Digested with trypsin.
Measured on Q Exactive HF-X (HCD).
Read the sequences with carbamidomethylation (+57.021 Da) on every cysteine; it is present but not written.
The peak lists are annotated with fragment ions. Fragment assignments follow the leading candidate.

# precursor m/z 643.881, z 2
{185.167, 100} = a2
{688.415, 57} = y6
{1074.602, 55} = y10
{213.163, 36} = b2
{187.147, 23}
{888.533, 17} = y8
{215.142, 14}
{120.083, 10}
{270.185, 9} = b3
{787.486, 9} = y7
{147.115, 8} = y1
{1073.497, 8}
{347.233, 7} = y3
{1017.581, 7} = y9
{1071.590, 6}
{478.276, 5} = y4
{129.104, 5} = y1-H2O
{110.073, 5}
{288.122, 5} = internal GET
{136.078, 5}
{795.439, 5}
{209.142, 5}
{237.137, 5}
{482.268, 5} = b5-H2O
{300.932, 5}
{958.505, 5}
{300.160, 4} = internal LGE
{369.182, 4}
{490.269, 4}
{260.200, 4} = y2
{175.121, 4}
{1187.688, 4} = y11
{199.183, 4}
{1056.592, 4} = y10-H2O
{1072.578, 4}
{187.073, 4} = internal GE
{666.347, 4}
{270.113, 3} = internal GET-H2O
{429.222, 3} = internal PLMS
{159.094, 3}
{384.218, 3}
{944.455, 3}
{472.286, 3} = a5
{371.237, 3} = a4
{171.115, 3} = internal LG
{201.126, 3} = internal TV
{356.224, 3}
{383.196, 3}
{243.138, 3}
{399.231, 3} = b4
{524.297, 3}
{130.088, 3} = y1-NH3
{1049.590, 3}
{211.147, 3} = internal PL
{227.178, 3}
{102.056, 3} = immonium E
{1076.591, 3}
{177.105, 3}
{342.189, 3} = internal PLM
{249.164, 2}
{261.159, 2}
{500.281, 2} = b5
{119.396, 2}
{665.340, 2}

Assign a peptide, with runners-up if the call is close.
VLGETVPLMSLK
Match probability: 99%

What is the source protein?
Septum site-determining protein MinD (minD, A0A2R8A131, Carnobacterium divergens), residues 238 to 249.

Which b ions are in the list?
b2, b3, b4 and b5.

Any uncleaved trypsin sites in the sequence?
No missed cleavages.

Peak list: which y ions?
y1, y2, y3, y4, y6, y7, y8, y9, y10 and y11.